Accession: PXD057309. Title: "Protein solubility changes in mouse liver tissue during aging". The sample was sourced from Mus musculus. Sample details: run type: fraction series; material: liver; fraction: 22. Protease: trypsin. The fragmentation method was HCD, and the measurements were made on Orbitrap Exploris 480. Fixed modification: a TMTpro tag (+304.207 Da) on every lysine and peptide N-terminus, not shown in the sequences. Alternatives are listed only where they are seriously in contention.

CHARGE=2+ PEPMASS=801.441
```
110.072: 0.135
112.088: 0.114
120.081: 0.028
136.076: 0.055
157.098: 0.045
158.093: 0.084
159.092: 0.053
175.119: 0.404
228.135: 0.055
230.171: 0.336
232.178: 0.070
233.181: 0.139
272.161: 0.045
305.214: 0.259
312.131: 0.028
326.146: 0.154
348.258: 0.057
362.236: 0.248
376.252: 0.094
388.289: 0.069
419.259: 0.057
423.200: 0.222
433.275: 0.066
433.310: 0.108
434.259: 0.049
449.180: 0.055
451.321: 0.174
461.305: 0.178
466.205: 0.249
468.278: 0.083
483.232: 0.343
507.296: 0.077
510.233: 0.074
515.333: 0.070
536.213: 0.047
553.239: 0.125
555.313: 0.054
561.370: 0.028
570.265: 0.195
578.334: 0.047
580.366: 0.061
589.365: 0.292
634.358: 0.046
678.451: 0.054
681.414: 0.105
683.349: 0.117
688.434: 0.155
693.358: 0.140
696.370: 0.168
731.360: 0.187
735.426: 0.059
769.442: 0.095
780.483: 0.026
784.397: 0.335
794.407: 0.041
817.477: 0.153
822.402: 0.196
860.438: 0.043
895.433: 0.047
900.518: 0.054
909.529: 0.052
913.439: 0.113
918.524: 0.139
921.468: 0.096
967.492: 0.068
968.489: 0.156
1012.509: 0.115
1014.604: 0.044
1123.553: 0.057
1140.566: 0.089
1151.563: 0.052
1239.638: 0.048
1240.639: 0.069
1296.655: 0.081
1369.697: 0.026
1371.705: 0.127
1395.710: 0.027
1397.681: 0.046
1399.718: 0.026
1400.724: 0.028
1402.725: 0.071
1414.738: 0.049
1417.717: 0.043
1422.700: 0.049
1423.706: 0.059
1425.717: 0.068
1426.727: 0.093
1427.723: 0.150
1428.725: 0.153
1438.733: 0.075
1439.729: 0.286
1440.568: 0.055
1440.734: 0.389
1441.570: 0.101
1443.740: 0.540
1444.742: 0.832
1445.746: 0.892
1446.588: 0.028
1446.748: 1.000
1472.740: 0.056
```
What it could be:
1. AMADEVTEK: 90%
Mods: only the fixed ones
Calculated mass: 1600.8628 Da
Share of listed intensity explained: 12%
Bond coverage: 8 of 8
Species: Mus musculus
Residues the ladder does not order: none
Annotated peaks: 305.214 -> cleaved tag; 348.258 -> a1; 376.252 -> b1; 433.310 -> y1-H2O; 451.321 -> y1; 507.296 -> b2; 578.334 -> b3; 580.366 -> y2; 681.414 -> y3; 693.358 -> b4; 780.483 -> y4; 794.407 -> a5; 822.402 -> b5; 909.529 -> y5; 921.468 -> b6; 1151.563 -> b8